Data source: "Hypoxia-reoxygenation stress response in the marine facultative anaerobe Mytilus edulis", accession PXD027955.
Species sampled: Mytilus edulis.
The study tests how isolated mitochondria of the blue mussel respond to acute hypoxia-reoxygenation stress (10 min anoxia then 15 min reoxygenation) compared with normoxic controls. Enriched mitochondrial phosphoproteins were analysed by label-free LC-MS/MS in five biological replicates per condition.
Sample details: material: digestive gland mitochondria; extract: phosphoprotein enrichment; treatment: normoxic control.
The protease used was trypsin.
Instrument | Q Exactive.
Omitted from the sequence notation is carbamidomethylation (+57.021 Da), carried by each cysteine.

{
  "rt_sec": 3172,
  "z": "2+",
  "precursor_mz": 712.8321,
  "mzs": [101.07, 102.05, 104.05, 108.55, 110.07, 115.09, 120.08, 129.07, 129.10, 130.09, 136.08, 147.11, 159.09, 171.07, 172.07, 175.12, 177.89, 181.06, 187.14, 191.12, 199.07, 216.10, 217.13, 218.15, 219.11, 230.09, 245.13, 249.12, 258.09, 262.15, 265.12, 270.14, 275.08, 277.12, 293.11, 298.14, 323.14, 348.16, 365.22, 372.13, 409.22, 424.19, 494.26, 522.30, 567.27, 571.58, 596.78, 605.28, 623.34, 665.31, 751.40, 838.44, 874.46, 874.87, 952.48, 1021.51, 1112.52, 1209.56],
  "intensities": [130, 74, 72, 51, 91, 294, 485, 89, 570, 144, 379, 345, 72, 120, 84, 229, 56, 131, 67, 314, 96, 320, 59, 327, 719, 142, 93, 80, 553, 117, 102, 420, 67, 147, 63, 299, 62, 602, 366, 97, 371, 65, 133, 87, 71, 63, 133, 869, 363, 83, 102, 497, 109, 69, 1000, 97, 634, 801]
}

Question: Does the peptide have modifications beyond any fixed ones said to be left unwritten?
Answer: No modification to report.

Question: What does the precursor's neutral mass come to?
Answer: 1423.650 Da, where the mass equals 2 times (m/z − 1.00728).

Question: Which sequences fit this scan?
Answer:
1) TNPCNSQTIFSR (firm)

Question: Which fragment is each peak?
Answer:
101.07 → immonium Q
120.08 → immonium F
175.12 → y1
199.07 → b2-NH3
216.10 → b2
230.09 → int PC-CO
245.13 → y2-NH3
258.09 → int PC
262.15 → y2
275.08 → int CN
372.13 → int NPC
409.22 → y3
522.30 → y4
596.78 → y10-NH3 2+
605.28 → y10 2+
623.34 → y5
751.40 → y6
838.44 → y7
952.48 → y8
1112.52 → y9
1209.56 → y10

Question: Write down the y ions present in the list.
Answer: y1, y2, y3, y4, y5, y6, y7, y8, y9 and y10.

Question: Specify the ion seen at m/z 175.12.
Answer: The peak at m/z 175.12 is the ion y1, which here means the last residue (R), charge 1+.

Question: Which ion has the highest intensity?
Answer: m/z 952.48 is due to y8, that is, the last 8 residues (NSQTIFSR), charge 1+.